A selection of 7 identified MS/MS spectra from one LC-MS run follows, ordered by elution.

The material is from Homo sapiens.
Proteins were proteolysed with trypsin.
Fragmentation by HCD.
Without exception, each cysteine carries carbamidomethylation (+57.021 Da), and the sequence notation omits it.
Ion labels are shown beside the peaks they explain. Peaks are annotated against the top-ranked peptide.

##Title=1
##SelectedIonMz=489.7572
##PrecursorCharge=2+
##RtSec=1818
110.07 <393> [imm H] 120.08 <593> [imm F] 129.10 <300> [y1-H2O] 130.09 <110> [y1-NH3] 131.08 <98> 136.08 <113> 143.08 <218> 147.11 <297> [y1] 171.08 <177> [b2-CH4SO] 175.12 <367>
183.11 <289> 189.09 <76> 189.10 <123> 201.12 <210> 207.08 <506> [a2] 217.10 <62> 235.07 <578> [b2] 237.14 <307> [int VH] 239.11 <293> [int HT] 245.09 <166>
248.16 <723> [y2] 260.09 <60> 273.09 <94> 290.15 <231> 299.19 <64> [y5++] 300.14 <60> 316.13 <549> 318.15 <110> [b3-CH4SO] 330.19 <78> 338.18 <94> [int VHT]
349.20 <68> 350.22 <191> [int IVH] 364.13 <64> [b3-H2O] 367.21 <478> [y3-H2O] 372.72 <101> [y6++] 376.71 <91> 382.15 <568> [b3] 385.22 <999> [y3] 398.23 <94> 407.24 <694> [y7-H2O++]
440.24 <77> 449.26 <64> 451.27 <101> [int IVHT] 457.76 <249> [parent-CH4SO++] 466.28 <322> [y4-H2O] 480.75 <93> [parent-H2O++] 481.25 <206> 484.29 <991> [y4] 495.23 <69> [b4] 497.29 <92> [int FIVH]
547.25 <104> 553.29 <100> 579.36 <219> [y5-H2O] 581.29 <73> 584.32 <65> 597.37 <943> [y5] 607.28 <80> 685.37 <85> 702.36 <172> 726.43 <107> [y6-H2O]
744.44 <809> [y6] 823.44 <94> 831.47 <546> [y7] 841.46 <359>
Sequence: M(ox)SFIVHTK
Probability: 99%
Not ruled out: nothing close

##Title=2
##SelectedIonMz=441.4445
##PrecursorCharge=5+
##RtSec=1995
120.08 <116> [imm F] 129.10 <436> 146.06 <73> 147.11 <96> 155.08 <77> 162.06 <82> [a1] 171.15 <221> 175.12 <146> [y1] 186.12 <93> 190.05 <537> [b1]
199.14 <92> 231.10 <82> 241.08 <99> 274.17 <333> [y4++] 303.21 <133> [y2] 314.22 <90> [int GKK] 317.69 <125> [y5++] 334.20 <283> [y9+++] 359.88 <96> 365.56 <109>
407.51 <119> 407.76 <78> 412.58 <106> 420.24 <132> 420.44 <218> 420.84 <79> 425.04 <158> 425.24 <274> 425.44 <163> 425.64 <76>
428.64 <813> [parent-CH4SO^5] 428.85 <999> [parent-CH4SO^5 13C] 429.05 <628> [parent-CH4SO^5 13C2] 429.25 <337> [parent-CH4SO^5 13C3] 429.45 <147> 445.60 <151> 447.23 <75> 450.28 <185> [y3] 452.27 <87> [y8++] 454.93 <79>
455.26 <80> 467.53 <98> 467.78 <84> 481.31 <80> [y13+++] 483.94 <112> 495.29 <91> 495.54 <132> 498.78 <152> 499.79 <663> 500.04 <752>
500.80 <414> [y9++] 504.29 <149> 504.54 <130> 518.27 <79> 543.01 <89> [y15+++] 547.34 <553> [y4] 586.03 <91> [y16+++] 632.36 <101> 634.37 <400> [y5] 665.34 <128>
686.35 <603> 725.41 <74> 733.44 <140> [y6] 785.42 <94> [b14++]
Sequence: (ac)-M(ox)EEEGKKGKKPGIVSPFKR
Probability: 99%
Not ruled out: nothing close

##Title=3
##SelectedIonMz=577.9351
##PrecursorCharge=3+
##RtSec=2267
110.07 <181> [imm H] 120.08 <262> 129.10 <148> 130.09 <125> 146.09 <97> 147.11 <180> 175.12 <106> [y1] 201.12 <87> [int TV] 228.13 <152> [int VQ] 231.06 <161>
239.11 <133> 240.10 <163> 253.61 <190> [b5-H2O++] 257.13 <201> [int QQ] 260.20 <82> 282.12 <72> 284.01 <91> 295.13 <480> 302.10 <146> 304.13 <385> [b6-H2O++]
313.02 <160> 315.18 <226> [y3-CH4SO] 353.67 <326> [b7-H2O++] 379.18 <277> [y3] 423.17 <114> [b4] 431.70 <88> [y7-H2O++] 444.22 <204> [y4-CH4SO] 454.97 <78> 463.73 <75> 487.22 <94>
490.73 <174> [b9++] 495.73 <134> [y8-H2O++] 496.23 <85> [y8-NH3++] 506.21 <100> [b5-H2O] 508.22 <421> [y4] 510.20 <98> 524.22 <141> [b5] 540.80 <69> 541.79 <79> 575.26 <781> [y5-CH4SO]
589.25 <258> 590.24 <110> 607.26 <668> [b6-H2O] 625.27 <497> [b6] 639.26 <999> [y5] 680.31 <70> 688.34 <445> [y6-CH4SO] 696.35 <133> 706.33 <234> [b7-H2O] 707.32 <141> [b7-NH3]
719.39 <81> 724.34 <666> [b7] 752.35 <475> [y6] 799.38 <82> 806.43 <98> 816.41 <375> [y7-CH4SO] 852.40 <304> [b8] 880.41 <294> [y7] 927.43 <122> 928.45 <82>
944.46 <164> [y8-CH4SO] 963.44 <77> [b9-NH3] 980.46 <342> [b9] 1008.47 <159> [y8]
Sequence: HGNNTTVQQIMEGM(ox)R
Probability: 99%
Not ruled out: nothing close

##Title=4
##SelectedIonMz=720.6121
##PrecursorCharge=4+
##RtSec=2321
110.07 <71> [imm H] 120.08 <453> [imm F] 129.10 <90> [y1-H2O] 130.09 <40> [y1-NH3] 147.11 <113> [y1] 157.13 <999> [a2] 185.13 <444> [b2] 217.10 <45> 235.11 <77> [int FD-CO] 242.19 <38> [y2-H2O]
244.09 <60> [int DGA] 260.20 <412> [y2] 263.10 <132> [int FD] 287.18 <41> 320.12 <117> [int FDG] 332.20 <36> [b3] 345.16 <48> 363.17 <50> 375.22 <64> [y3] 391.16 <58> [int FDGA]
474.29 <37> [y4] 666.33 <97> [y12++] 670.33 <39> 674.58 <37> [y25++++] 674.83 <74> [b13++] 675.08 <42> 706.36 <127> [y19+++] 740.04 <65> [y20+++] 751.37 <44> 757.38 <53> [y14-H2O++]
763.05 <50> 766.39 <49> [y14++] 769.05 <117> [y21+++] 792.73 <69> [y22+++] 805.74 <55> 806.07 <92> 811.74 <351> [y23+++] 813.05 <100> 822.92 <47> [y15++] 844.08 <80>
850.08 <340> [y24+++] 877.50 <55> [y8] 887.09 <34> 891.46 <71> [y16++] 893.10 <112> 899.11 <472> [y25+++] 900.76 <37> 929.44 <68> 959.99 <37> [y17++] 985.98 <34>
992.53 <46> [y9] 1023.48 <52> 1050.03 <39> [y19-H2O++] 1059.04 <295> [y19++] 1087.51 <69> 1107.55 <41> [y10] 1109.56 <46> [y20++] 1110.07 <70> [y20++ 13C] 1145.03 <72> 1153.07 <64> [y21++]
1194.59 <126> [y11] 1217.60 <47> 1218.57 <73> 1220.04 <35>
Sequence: AIFDGASTPTHHLSLHSDDSSTKVDIK
Probability: 99%
Not ruled out: nothing close

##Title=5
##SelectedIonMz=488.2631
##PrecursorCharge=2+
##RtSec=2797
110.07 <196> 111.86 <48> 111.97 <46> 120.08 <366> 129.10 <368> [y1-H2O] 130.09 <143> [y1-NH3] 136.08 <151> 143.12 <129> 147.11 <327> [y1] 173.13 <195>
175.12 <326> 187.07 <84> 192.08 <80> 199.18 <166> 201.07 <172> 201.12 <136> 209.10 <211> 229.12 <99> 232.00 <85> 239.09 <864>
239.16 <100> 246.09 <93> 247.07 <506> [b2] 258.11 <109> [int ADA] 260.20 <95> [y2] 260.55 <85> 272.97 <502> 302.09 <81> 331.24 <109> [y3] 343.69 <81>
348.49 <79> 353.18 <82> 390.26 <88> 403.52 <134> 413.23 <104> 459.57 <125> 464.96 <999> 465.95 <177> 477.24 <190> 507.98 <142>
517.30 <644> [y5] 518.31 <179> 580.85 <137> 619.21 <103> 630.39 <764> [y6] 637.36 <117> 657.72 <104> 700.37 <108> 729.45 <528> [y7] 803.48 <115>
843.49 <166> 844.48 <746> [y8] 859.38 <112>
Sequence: MN(deam)VLADALK
Probability: 99%
Not ruled out: nothing close

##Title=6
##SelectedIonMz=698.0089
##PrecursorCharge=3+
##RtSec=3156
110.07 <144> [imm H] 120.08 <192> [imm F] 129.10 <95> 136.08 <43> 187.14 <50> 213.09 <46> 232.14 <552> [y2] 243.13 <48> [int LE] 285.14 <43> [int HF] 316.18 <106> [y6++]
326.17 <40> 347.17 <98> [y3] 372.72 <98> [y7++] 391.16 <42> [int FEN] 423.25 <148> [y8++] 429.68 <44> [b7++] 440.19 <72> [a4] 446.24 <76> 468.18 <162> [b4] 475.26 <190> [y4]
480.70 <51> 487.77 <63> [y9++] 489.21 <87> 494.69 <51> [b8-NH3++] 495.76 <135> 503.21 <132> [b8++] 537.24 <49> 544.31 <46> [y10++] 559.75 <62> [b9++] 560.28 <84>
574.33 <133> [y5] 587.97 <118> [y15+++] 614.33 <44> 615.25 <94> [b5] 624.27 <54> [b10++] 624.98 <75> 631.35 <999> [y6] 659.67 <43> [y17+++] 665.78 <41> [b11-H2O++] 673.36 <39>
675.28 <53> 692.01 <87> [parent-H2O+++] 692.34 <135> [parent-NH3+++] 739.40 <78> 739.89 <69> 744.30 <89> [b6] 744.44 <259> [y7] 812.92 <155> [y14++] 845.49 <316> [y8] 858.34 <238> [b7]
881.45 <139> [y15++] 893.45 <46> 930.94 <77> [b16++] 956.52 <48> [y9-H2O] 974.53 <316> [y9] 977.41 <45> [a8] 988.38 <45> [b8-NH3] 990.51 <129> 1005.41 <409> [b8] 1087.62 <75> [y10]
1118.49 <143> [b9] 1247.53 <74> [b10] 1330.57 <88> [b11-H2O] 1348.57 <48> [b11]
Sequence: DSQHFENFLETIGVKDGR
Probability: 99%
Not ruled out: nothing close

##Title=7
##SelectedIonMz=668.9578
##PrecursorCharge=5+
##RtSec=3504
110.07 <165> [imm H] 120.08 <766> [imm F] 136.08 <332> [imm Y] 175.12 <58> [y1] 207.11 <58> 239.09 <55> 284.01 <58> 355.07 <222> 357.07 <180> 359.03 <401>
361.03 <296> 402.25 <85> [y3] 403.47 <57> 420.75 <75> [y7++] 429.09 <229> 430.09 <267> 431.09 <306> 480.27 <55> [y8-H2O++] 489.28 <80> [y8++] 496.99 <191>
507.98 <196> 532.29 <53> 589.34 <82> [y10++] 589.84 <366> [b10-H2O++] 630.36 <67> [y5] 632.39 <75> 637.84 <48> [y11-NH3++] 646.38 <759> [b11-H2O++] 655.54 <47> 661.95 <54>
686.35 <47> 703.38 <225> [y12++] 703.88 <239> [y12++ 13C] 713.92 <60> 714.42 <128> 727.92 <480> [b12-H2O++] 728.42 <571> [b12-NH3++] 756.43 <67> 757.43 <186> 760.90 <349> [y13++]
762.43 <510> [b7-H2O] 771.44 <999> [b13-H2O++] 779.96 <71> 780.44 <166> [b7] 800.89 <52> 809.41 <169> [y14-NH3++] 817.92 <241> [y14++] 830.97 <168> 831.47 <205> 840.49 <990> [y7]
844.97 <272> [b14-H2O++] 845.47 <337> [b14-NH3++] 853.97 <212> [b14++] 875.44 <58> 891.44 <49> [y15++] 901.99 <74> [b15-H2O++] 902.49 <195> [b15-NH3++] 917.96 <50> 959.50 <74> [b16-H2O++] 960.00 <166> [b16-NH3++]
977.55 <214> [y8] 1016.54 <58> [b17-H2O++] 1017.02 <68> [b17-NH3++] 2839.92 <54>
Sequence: EPQVRLGRLFLYSFNDNNSIHPLVEVQR
Probability: 90%
Not ruled out: nothing close